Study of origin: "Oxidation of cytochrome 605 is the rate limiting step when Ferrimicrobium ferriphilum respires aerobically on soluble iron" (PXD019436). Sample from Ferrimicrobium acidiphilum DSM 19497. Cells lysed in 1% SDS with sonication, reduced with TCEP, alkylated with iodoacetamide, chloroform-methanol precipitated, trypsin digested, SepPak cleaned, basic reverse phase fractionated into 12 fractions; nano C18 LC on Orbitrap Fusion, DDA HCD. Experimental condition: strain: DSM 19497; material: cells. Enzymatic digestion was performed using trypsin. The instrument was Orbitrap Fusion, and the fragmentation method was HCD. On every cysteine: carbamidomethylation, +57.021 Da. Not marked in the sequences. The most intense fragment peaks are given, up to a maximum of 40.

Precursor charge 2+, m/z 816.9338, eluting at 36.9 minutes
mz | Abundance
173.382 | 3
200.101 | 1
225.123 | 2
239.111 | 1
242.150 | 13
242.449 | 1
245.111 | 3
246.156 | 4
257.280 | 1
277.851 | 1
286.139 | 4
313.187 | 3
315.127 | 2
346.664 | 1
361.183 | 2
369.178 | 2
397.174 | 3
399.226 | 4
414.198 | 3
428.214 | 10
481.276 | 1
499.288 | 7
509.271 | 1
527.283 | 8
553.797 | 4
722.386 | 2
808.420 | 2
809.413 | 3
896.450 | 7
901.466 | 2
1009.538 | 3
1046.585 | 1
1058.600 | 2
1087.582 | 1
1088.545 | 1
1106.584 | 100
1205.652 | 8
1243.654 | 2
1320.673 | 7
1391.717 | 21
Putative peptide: LQADVPLSSTLFDAR
Match confidence: firm
Mods: none
Calculated monoisotopic mass: 1631.8519 Da
Precursor error: +0.7 ppm
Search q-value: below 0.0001
Source protein: Gamma-glutamylputrescine oxidoreductase (puuB1, A0A0D8FYB6)
Protein positions: 139-153
Taxon: Ferrimicrobium acidiphilum
Residues the ladder does not order: L1-Q2, T10-F12, A14-R15
Interpreted peaks: 200.101 (internal QA), 225.123 (b2-NH3), 242.150 (b2), 246.156 (y2), 286.139 (internal ADV), 313.187 (b3), 315.127 (internal QAD), 361.183 (y3), 414.198 (internal QADV), 428.214 (b4), 499.288 (a5), 509.271 (b5-H2O), 527.283 (b5), 553.797 (y10++), 722.386 (y6), 808.420 (p-NH3++), 809.413 (y7), 896.450 (y8), 1009.538 (y9), 1106.584 (y10), 1205.652 (y11), 1320.673 (y12), 1391.717 (y13)